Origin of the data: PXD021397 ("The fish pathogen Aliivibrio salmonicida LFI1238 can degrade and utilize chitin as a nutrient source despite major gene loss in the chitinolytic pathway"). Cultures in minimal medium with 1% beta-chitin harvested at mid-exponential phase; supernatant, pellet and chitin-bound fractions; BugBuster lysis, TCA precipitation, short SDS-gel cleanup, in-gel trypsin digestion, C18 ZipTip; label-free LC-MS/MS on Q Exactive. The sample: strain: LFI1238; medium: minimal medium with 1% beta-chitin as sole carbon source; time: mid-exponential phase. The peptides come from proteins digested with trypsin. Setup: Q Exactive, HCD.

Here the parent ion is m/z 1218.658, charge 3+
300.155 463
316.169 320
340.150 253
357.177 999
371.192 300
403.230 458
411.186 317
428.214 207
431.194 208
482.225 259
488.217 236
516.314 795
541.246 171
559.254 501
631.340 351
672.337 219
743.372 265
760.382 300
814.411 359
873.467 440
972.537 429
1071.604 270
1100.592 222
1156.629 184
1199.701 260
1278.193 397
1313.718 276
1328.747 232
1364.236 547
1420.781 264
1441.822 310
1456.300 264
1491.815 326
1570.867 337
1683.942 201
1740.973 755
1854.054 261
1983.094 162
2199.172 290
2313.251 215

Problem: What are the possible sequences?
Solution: AMLQDIAALTAGSVISEEIGLELEKVVLEDLGQAK
Estimated probability: 0.98

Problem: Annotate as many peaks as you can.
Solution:
300.155: int(DIA)
316.169: b3
357.177: int(LQD)
371.192: int(DIAA)
403.230: y4
428.214: int(QDIA)
488.217: int(MLQD)
516.314: y5
541.246: b5-H2O
559.254: b5
631.340: y6
672.337: b6
743.372: b7
760.382: y7
814.411: b8
873.467: y8
972.537: y9
1071.604: y10
1156.629: y21++
1199.701: y11
1278.193: y24++
1313.718: y25++
1328.747: y12
1364.236: y26++
1420.781: y27++
1441.822: y13
1456.300: y28++
1491.815: y29++
1570.867: y14
1683.942: y15
1740.973: y16
1854.054: y17
1983.094: y18
2199.172: y20